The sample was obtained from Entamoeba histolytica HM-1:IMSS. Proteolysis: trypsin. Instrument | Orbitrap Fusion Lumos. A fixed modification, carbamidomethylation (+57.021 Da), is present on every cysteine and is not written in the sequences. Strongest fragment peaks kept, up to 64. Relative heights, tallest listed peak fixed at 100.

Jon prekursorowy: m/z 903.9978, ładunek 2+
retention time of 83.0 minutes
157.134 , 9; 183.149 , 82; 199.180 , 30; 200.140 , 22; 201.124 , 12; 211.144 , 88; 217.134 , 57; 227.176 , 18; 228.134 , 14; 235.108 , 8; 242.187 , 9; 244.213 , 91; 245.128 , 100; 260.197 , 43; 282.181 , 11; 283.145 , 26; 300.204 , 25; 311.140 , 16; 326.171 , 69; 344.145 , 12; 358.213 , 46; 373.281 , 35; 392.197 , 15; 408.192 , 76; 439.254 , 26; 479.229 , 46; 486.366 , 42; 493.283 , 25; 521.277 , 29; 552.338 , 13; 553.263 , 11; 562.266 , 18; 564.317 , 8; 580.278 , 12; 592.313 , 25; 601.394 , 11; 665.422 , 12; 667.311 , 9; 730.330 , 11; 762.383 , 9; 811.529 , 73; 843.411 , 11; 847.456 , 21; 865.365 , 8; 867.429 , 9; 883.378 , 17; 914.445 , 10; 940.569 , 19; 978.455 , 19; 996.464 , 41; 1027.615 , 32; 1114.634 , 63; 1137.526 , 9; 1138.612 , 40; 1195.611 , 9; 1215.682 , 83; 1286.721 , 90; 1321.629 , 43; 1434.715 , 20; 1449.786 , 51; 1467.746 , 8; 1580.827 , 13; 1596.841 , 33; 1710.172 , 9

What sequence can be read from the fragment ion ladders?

The precursor's neutral mass is 1805.981 Da, given m/z 903.9978 and charge 2+.

For the y series, read from the C-terminus and start from water plus a proton (19.018):
y2 260.197: +241.179 = maybe K + L/I; order not shown
y3 373.281: +113.084 = L/I
y4 486.366: +113.085 = L/I
y5 601.394: +115.028 = D
y7 811.529: +210.135 = maybe L/I + P; order not shown
y8 940.569: +129.040 = E
y10 1114.634: +174.065 = a mass that would fit S + S
y11 1215.682: +101.048 = T
y12 1286.721: +71.039 = A
y13 1449.786: +163.065 = Y
y14 1596.841: +147.055 = F
Taking the last y ion from MH+ leaves 210.15 = maybe L/I + P; order not shown

The b-ion series, read from the N-terminus, with a start of 1.007 (one proton):
b2 211.144: +210.137 = maybe L/I + P; order not shown
b3 358.213: +147.069 = F
b4 521.277: +163.064 = Y
b5 592.313: +71.036 = A
b? 867.429: +275.116 = maybe F + Q, or K + M(+15.99); order not shown
b? 996.464: +129.035 = E
b? 1321.629: +325.165 = a gap that this step does not resolve
b? 1434.715: +113.086 = L/I
Spacing between the final b ion and MH+ minus water: 354.26 = a gap that this step does not resolve

These singly charged ions give only part of the sequence: <gap 210.137>FYAT<gap 174.065>E<gap 210.135>DLL<gap 241.179>. Mass does not tell L from I, so L stands for either.

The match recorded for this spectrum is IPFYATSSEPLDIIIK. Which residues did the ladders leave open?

IP weighs 210.137, for the gap of 210.137.
SS weighs 174.064, for the gap of 174.065.
PL weighs 210.137, for the gap of 210.135.
IK weighs 241.179, for the gap of 241.179.
Calculated mass 1805.982 Da; observed 1805.981 Da.

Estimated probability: 99%
Ions assigned:
183.149 a2
199.180 int II-CO
211.144 b2
217.134 int PF-CO
227.176 int II
235.108 int YA
242.187 y2-H2O
245.128 int PF
260.197 y2
283.145 int FY-CO
311.140 int FY
326.171 int PLD
358.213 b3
373.281 y3
408.192 int PFY
439.254 int PLDI
479.229 int PFYA
486.366 y4
493.283 a4
521.277 b4
552.338 int PLDII
564.317 a5
580.278 int PFYAT
592.313 b5
601.394 y5
665.422 int PLDIII
667.311 int PFYATS
762.383 b7-H2O
811.529 y7
847.456 y15++
867.429 b8
940.569 y8
978.455 b9-H2O
996.464 b9
1114.634 y10
1215.682 y11
1286.721 y12
1321.629 b12
1434.715 b13
1449.786 y13
1596.841 y14